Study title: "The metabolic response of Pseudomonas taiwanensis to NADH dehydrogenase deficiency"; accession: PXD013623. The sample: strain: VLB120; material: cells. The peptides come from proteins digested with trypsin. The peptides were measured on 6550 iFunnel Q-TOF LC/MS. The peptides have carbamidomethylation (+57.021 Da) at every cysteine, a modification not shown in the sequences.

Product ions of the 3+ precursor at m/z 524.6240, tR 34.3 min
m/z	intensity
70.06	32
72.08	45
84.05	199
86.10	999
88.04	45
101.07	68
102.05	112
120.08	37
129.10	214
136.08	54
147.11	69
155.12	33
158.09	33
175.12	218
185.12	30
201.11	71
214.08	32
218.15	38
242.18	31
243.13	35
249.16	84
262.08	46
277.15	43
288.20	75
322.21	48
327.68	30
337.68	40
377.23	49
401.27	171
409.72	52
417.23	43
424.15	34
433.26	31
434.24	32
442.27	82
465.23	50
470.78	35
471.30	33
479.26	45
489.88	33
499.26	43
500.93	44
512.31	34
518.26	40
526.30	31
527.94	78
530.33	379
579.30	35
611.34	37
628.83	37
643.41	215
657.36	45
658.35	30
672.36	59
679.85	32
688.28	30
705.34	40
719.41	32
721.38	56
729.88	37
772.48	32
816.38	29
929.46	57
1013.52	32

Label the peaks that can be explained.
86.10 imm L/I; 88.04 imm D; 101.07 imm Q; 102.05 imm E; 158.09 y1-NH3; 175.12 y1; 242.18 b2; 243.13 int. IE; 288.20 y2; 322.21 y5^2; 327.68 b6-H2O^2; 377.23 y6-H2O^2; 465.23 b8^2; 499.26 y8-H2O^2; 512.31 y4-H2O; 530.33 y4; 643.41 y5; 672.36 b6; 721.38 y12-NH3^2; 729.88 y12^2; 929.46 b8

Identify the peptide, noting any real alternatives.
IKDLSDEQIEILR (prob. 99%)

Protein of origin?
Small ribosomal subunit protein uS13 (rpsM, A0ABR6VE50), residues 45 to 57.

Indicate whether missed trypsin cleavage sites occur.
1 (after K2).

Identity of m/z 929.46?
mz=929.46; ion=b8; description=the first 8 residues (IKDLSDEQ), charge 1+

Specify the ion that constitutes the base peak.
Identity of m/z 86.10: imm L/I - the immonium ion of leucine or isoleucine.